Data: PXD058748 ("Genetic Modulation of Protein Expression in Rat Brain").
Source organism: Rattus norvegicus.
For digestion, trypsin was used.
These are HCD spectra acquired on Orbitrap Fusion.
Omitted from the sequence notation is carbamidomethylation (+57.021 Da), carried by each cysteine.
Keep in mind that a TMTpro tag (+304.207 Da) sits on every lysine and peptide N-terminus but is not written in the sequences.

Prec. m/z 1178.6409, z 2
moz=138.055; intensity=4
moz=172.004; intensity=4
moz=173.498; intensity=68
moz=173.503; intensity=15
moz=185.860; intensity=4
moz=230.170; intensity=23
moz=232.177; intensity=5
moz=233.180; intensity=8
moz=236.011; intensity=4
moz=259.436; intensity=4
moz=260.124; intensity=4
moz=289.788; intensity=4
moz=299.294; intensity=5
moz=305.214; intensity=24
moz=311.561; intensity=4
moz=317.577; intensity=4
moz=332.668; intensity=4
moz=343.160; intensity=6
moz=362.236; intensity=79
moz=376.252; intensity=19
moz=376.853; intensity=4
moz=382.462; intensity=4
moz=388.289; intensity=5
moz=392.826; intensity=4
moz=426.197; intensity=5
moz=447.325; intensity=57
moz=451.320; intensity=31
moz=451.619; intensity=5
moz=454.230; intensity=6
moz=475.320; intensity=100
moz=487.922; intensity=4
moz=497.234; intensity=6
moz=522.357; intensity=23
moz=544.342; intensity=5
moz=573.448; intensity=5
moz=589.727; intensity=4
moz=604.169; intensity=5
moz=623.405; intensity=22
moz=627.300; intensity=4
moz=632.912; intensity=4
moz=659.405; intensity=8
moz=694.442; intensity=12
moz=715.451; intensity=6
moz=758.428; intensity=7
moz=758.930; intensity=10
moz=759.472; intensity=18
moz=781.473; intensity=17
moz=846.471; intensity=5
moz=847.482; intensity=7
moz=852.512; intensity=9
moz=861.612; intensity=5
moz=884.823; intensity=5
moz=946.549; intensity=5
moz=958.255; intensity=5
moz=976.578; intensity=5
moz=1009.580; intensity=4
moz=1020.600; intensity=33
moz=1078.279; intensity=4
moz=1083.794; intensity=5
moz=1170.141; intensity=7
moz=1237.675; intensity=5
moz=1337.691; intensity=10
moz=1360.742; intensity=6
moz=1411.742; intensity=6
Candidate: GIPSTSVSSSEPAASATAK, probability 99%
Modifications: only the fixed ones
Monoisotopic mass: 2355.2779 Da
Explained intensity: 55%
Bonds covered: 12 of 18
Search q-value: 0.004
Organism: Rattus norvegicus
Residues whose order the peaks leave open: P3-S4, T5-S6, S8-E11, P12-A13
Assignments:
b2: 475.320
b1: 362.236
a2: 447.325
y8: 1020.600
y1: 451.320
cleaved tag: 305.214
y2: 522.357
y3: 623.405
y5: 781.473
y4: 694.442
y6: 852.512
b4: 659.405
precursor-NH3(2+): 1170.141
b6: 847.482
b7: 946.549
internal-SAT: 260.124